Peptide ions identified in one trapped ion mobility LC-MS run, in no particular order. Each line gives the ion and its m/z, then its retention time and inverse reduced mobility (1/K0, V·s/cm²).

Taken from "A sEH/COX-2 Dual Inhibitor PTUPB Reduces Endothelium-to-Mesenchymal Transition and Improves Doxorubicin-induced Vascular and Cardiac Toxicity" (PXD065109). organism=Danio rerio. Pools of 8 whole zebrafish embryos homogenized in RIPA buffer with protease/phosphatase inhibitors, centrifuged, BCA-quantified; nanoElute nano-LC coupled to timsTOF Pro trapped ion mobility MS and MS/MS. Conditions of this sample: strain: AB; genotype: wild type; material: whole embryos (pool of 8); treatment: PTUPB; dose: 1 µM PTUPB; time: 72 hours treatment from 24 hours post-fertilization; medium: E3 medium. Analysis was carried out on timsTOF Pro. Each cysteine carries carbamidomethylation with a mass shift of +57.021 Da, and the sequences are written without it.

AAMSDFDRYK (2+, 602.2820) RT 28.1 min; 1/K0 = 0.896
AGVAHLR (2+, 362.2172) RT 18.6 min; 1/K0 = 0.732
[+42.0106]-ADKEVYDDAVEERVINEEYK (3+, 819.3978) RT 62.5 min; 1/K0 = 0.983
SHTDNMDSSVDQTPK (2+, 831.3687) RT 21.0 min; 1/K0 = 1.020
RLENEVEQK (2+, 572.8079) RT 19.1 min; 1/K0 = 0.859
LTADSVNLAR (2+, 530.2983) RT 29.6 min; 1/K0 = 0.818
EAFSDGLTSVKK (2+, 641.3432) RT 28.9 min; 1/K0 = 0.931
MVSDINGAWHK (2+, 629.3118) RT 29.4 min; 1/K0 = 0.915
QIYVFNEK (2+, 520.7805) RT 33.9 min; 1/K0 = 0.836
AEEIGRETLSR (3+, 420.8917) RT 24.1 min; 1/K0 = 0.722
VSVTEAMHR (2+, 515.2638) RT 24.5 min; 1/K0 = 0.831
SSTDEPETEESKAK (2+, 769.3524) RT 17.5 min; 1/K0 = 0.985
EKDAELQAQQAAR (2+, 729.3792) RT 20.4 min; 1/K0 = 0.934
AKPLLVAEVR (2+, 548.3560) RT 31.9 min; 1/K0 = 0.871
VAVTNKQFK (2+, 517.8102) RT 21.3 min; 1/K0 = 0.848
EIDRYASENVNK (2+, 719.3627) RT 22.1 min; 1/K0 = 0.929
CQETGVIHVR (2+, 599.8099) RT 24.5 min; 1/K0 = 0.889
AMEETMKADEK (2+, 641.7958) RT 20.2 min; 1/K0 = 0.906
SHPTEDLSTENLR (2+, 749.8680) RT 26.1 min; 1/K0 = 0.947
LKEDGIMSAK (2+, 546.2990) RT 24.3 min; 1/K0 = 0.862
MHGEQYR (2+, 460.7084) RT 15.2 min; 1/K0 = 0.776
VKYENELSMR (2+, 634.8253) RT 27.5 min; 1/K0 = 0.906
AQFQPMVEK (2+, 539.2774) RT 29.0 min; 1/K0 = 0.822
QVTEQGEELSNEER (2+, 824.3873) RT 23.6 min; 1/K0 = 0.966
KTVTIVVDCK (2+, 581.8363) RT 26.6 min; 1/K0 = 0.877
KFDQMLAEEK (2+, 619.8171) RT 28.4 min; 1/K0 = 0.907
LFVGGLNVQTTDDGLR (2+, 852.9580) RT 63.8 min; 1/K0 = 1.049
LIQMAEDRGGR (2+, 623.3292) RT 24.3 min; 1/K0 = 0.919
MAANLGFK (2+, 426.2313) RT 31.9 min; 1/K0 = 0.750
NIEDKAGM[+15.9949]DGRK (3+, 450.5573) RT 16.5 min; 1/K0 = 0.717
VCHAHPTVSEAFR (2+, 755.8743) RT 24.7 min; 1/K0 = 0.994
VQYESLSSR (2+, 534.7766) RT 24.7 min; 1/K0 = 0.827
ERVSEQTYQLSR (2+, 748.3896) RT 24.7 min; 1/K0 = 0.968
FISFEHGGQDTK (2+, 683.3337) RT 29.1 min; 1/K0 = 0.941
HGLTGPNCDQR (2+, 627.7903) RT 18.9 min; 1/K0 = 0.873
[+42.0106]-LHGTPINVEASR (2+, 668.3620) RT 53.0 min; 1/K0 = 0.919
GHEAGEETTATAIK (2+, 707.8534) RT 20.8 min; 1/K0 = 0.915
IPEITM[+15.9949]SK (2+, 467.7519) RT 26.3 min; 1/K0 = 0.774
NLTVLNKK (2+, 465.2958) RT 23.7 min; 1/K0 = 0.797
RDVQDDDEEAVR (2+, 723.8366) RT 19.6 min; 1/K0 = 0.975
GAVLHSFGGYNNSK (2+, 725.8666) RT 28.4 min; 1/K0 = 0.985
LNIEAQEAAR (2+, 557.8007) RT 26.7 min; 1/K0 = 0.846
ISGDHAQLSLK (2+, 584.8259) RT 26.3 min; 1/K0 = 0.916
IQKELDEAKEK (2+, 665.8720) RT 18.9 min; 1/K0 = 0.939
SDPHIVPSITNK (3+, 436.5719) RT 30.0 min; 1/K0 = 0.708
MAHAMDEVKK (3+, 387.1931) RT 19.3 min; 1/K0 = 0.685
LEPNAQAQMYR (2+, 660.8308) RT 27.1 min; 1/K0 = 0.915
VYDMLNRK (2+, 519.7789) RT 26.0 min; 1/K0 = 0.832
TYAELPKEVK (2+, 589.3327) RT 27.6 min; 1/K0 = 0.925
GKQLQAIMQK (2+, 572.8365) RT 25.7 min; 1/K0 = 0.883
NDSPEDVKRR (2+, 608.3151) RT 16.0 min; 1/K0 = 0.863
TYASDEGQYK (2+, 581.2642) RT 20.1 min; 1/K0 = 0.858
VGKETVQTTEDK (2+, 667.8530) RT 18.1 min; 1/K0 = 0.925
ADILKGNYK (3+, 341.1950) RT 24.8 min; 1/K0 = 0.683
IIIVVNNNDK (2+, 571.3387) RT 32.1 min; 1/K0 = 0.886
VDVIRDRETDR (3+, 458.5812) RT 21.2 min; 1/K0 = 0.724
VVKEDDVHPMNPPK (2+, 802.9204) RT 23.8 min; 1/K0 = 1.029
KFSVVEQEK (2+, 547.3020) RT 23.6 min; 1/K0 = 0.849
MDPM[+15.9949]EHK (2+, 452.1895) RT 2.0 min; 1/K0 = 0.738
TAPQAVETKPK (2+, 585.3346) RT 18.7 min; 1/K0 = 0.902
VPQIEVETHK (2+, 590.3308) RT 26.9 min; 1/K0 = 0.879
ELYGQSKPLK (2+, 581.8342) RT 23.4 min; 1/K0 = 0.885
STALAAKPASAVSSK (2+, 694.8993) RT 23.0 min; 1/K0 = 0.968
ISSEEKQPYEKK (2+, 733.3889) RT 17.7 min; 1/K0 = 0.975
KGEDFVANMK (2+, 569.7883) RT 27.1 min; 1/K0 = 0.883